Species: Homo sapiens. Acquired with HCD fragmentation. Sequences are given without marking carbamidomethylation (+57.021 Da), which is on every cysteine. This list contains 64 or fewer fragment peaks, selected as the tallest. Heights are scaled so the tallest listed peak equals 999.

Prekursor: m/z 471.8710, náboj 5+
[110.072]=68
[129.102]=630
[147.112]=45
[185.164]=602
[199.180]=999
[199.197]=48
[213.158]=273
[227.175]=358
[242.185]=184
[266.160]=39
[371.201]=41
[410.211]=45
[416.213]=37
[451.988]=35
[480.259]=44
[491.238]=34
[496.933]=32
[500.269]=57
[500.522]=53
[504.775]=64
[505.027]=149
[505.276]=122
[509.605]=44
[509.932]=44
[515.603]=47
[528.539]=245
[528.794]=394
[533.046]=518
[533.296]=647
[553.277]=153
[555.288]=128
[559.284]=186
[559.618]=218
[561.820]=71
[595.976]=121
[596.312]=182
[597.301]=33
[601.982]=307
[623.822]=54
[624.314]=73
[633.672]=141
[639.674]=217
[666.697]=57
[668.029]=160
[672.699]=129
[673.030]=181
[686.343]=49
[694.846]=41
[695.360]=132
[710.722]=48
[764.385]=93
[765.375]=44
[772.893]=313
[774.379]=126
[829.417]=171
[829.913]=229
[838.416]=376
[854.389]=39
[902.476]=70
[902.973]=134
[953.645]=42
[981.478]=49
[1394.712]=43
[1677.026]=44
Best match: LILVIKMGVAAHKKSHEESHK (99%)
Modified residues: none; Protein match: Protein S100-A8 (S100A8, P05109); Organism: Homo sapiens; Measured neutral mass: 2354.319 Da
Fragment assignments: 110.072 is imm(H); 129.102 is y1-H2O+; 147.112 is y1+; 199.180 is a2+; 227.175 is b2+; 266.160 is y2-H2O+; 371.201 is y3+; 416.213 is y10+++; 491.238 is y8++; 515.603 is y14+++; 555.288 is y9++; 559.284 is y15+++; 559.618 is y15+++ isotope; 601.982 is y16+++; 623.822 is y10++; 639.674 is y17+++; 672.699 is y18+++; 673.030 is y18+++ isotope; 686.343 is y12-NH3++; 694.846 is y12++; 764.385 is y14-NH3++; 772.893 is y14++; 829.417 is y15-H2O++; 829.913 is y15-NH3++; 838.416 is y15++; 902.476 is y16++; 902.973 is y16++ isotope; 981.478 is y8+